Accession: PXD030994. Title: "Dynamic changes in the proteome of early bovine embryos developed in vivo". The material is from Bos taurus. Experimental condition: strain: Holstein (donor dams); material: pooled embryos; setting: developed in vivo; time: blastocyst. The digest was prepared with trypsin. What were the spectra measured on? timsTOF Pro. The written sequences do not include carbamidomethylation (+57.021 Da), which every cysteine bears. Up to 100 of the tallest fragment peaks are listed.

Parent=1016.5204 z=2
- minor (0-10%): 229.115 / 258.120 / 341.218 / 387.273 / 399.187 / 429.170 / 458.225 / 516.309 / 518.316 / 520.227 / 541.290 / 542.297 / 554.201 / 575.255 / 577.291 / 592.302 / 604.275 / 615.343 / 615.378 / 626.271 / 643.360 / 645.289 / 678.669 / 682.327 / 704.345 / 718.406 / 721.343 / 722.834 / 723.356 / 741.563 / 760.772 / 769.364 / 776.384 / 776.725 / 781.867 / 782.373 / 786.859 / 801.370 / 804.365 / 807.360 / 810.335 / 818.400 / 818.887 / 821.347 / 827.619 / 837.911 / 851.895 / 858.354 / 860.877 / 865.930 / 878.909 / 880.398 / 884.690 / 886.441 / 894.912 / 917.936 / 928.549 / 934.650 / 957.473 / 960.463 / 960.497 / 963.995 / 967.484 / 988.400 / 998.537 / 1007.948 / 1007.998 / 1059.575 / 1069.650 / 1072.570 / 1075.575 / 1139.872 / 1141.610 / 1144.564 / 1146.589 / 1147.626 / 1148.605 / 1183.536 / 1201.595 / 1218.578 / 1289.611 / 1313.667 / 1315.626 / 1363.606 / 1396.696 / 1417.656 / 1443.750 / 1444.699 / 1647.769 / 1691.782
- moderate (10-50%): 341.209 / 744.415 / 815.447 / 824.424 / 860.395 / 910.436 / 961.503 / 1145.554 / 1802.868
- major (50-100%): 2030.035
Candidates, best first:
- VIQAEGSNSSMLAEVEVLR | confident, 99%
Modified residues: none
Elemental formula: C85H146N24O31S
Monoisotopic mass: 2031.0307 Da
Matched intensity: 19%
Bond coverage: 11 of 18
Peak labels: [(387.273, "y3"), (516.309, "y4"), (615.378, "y5"), (744.415, "y6"), (815.447, "y7"), (928.549, "y8"), (1059.575, "y9"), (1146.589, "y10"), (1691.782, "y16"), (910.436, "y17^2"), (341.218, "b3"), (541.290, "b5"), (886.441, "b9"), (1417.656, "b14"), (837.911, "y16-NH3^2"), (1802.868, "y17-NH3"), (782.373, "b8-NH3"), (1007.998, "parent-NH3^2")]